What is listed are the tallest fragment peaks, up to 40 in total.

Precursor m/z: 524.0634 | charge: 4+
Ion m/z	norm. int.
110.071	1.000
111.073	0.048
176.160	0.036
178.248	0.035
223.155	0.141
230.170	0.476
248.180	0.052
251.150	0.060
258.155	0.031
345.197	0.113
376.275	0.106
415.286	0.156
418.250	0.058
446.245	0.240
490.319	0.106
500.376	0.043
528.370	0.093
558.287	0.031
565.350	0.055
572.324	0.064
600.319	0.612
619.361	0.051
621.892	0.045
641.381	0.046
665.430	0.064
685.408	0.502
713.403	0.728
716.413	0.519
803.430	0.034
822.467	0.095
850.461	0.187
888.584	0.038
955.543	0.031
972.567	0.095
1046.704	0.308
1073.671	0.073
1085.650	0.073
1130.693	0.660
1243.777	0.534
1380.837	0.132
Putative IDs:
1) (+229.16)-DTPGLHIGK(+229.16)PENK(+229.16)	almost certain, 99%
Theoretical neutral mass: 2092.2249 Da; Matched intensity: 88%; Cleavages seen: 11 of 12; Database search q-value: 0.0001; From protein: Short/branched chain specific acyl-CoA dehydrogenase, mitochondrial (ACADSB, P45954); Protein positions: 240-252; Protein's organism: Homo sapiens; Observed mass: 2092.224 Da; Residues whose order the peaks leave open: P3-G4
Fragment annotation: 110.071 -> imm H; 713.403 -> b5+; 1130.693 -> y6+; 600.319 -> b4+; 1243.777 -> y7+; 716.413 -> y4+; 685.408 -> a5+; 230.170 -> intact tag; 446.245 -> b2+; 850.461 -> b6+; 415.286 -> GK(+229.16) internal; 223.155 -> LH-CO internal; 1380.837 -> y8+; 345.197 -> b1+; 490.319 -> y2+; 376.275 -> y1+; 822.467 -> a6+; 528.370 -> IGK(+229.16) internal; 1073.671 -> y5+; 572.324 -> a4+; 665.430 -> HIGK(+229.16) internal; 251.150 -> LH internal; 418.250 -> a2+; 619.361 -> y3+; 111.073 -> imm H iso1; 641.381 -> GK(+229.16)PE internal

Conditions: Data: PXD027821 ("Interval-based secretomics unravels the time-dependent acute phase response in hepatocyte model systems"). The sample was obtained from Homo sapiens. Sample conditions: material: secretome (cell culture supernatant). The proteins were cleaved with trypsin. Source instrument: Q Exactive.